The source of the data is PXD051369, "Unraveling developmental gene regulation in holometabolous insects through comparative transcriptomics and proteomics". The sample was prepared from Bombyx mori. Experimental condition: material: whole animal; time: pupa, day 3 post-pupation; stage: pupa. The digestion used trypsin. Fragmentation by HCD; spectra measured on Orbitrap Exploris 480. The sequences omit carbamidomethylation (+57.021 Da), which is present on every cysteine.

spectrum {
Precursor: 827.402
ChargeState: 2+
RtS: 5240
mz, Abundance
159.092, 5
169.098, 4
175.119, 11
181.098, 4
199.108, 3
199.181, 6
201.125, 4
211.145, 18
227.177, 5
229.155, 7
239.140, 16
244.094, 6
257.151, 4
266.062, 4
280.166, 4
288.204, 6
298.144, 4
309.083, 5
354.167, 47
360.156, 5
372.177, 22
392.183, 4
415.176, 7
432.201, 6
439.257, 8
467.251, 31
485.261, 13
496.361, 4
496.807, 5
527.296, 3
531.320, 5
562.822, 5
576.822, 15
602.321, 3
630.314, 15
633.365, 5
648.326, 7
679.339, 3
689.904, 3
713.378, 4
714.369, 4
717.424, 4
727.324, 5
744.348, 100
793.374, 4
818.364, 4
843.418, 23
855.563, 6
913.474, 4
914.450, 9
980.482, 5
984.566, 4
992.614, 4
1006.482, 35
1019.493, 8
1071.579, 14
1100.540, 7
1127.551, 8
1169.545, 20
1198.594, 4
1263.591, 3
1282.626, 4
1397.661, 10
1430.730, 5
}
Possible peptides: {"[Acetyl]-TIDLYYVPGSAPCR": "high"}
Modified residues: acetylation on the N-terminus; Bonds covered: 8 of 13; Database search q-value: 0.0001; Source protein: Glutathione S-transferase delta (GST delta, Q60GK5); Protein's organism: Bombyx mori; Order not fixed by the main ion series: T1-I2, P8-A11, P12-C13
Ions assigned: [(169.098, "AP internal"), (175.119, "y1"), (229.155, "a2"), (239.140, "b2-H2O"), (257.151, "b2"), (354.167, "b3-H2O"), (372.177, "b3"), (392.183, "DLY internal"), (415.176, "y3-NH3"), (432.201, "y3"), (467.251, "b4-H2O"), (485.261, "b4"), (630.314, "b5-H2O"), (648.326, "b5"), (727.324, "y7-NH3"), (744.348, "y7"), (793.374, "b6-H2O"), (843.418, "y8"), (1006.482, "y9"), (1169.545, "y10"), (1282.626, "y11"), (1397.661, "y12")]